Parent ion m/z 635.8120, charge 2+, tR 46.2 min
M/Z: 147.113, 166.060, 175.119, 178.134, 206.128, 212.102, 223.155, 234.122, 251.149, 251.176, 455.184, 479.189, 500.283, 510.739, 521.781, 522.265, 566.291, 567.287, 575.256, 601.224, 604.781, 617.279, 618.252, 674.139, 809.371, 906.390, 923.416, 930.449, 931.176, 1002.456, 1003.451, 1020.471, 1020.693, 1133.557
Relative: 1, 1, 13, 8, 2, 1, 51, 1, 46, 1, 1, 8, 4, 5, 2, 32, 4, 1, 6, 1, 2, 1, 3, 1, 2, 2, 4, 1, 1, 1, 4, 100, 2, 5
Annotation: 175.119: y1 +R; 566.291: y4 +YID; 809.371: y6 +NE; 923.416: y7 +N; 1020.471: y8 +P; 510.739: y8²⁺; 1133.557: y9 +L; 567.287: y9²⁺; 251.149: b2 +HL; 906.390: y7-NH3; 1002.456: y8-H2O; 1003.451: y8-NH3; 223.155: a2; 212.102: internal PN; 455.184: internal PNNE; 618.252: internal PNNEY
Candidates:
- HLPNNEYIDR (confidence 99%)
Calculated mass: 1269.6102 Da; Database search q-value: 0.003; Neutral mass: 1269.609 Da; Order not shown by the fragments: N5-E6, Y7-D9

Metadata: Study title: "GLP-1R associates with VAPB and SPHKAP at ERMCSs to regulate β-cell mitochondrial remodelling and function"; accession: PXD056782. The sample is from Rattus norvegicus. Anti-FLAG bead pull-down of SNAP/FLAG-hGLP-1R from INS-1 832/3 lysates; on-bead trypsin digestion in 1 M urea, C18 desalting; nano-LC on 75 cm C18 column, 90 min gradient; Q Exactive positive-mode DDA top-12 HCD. Proteins were subjected to digestion with trypsin. The spectra come from Q Exactive, and fragmentation was by HCD.